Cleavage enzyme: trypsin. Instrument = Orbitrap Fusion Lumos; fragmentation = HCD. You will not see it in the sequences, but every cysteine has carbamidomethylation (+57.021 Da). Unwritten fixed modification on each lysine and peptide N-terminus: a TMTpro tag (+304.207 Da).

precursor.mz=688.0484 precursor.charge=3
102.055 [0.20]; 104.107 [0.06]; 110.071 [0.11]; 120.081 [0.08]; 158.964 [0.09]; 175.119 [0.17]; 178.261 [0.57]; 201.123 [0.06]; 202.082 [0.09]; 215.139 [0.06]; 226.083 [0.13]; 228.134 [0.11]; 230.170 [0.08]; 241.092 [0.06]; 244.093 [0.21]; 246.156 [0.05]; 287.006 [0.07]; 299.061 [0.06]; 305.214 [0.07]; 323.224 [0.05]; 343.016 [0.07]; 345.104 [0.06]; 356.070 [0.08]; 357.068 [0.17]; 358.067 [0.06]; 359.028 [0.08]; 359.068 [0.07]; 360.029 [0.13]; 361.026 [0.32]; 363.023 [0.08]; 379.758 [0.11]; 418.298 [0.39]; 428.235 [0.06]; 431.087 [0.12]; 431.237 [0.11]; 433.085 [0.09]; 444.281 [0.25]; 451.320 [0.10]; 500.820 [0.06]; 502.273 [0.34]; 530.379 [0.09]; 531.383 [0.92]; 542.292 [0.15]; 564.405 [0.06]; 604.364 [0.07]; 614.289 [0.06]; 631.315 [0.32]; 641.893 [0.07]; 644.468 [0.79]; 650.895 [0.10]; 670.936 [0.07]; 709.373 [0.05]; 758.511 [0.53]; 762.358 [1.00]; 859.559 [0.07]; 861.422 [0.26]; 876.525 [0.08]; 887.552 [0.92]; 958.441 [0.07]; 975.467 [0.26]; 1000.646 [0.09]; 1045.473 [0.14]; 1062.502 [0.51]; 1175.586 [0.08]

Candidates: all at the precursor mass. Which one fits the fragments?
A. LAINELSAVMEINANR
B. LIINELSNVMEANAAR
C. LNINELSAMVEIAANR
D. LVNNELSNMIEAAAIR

Final answer: B, LIINELSNVMEANAAR. Match counts for b and y ions: 2 for A, 16 for B, 3 for C and 2 for D.

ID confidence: confident
Explained peaks: imm(E) (102.055), y1+ (175.119), LS internal (201.123), SN internal (202.082), NE-H2O internal (226.083), IN internal (228.134), NE internal (244.093), y2+ (246.156), cleaved tag (305.214), b1+ (418.298), y4+ (431.237), y5+ (502.273), b2+ (531.383), y6-NH3+ (614.289), y6+ (631.315), b3+ (644.468), b4+ (758.511), y7+ (762.358), a5+ (859.559), y8+ (861.422), b5+ (887.552), y9-NH3+ (958.441), y9+ (975.467), b6+ (1000.646), y10-NH3+ (1045.473), y10+ (1062.502), y11+ (1175.586)